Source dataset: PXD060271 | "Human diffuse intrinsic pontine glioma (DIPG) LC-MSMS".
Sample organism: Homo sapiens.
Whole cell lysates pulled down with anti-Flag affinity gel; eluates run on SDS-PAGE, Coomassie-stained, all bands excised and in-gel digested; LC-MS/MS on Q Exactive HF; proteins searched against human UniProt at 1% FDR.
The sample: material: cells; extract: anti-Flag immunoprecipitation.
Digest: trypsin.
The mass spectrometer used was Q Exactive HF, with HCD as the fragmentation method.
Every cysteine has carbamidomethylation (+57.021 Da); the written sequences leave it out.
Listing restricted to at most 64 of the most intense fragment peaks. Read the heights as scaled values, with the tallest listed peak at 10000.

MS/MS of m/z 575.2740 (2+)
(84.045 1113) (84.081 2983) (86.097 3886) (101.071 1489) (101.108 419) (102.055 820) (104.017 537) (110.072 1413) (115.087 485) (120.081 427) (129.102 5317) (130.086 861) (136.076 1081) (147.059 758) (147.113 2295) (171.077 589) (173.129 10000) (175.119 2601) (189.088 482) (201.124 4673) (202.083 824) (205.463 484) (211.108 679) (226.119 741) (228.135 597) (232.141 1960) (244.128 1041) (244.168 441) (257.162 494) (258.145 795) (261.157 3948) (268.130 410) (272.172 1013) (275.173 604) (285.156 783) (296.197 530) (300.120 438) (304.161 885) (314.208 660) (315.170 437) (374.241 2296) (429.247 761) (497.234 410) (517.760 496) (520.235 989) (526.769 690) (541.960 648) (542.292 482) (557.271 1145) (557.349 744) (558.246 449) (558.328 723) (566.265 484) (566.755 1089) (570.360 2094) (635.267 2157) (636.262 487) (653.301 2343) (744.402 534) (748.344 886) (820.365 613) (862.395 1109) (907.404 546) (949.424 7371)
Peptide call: TVSNLDEESR, firm
PTMs: none | Chemical formula: C45H76N14O21 | Monoisotopic mass: 1148.5309 Da | Error: +2.2 ppm | Backbone bonds with an ion: 6 of 9 | From protein: Isoform 2 of NHS-like protein 1 (NHSL1, Q5SYE7-2) | Location: 20-29 | Species: Homo sapiens | Order not shown by the fragments: T1-V2, E7-S9
Interpreted peaks: 84.05 imm. E-H2O, 86.10 imm. L/I, 102.06 imm. E, 173.13 a2, 175.12 y1, 201.12 b2, 520.24 y4, 566.27 prec-H2O++, 566.76 prec-NH3++, 635.27 y5, 748.34 y6, 862.40 y7, 949.42 y8